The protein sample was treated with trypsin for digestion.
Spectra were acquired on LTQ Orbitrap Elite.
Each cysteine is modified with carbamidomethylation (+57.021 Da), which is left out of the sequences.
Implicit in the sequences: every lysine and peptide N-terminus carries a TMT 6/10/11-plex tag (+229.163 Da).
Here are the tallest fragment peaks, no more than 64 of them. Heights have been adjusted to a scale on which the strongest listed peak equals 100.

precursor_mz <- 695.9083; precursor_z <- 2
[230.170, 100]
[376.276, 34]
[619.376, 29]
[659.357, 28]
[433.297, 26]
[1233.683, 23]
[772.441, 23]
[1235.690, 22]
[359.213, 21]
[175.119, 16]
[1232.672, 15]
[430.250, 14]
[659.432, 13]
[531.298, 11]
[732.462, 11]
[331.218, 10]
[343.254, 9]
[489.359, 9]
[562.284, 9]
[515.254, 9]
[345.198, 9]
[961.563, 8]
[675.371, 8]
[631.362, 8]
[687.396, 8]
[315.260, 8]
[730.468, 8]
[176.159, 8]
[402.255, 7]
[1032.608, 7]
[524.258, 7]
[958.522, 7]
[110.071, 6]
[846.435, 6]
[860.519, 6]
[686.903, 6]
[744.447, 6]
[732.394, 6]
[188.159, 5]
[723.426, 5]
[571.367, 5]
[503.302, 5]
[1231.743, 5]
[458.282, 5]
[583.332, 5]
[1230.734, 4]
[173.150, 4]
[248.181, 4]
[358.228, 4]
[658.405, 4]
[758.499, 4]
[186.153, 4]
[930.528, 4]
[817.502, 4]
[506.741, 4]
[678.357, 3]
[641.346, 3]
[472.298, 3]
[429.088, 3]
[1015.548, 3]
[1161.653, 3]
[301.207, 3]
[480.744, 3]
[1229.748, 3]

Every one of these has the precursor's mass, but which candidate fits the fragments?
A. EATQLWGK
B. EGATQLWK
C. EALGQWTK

A, sequence EATQLWGK.

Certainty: 99%
Peak annotations:
230.17,cleaved tag
331.22,a(1)
359.21,b(1)
376.28,y(1)
402.26,a(2)
430.25,b(2)
433.30,y(2)
503.30,a(3)
531.30,b(3)
619.38,y(3)
631.36,a(4)
641.35,b(4)-18
659.36,b(4)
686.90,precursor-18^2
687.40,precursor-17^2
732.46,y(4)
744.45,a(5)
772.44,b(5)
860.52,y(5)
930.53,a(6)
958.52,b(6)
961.56,y(6)
1015.55,b(7)
1032.61,y(7)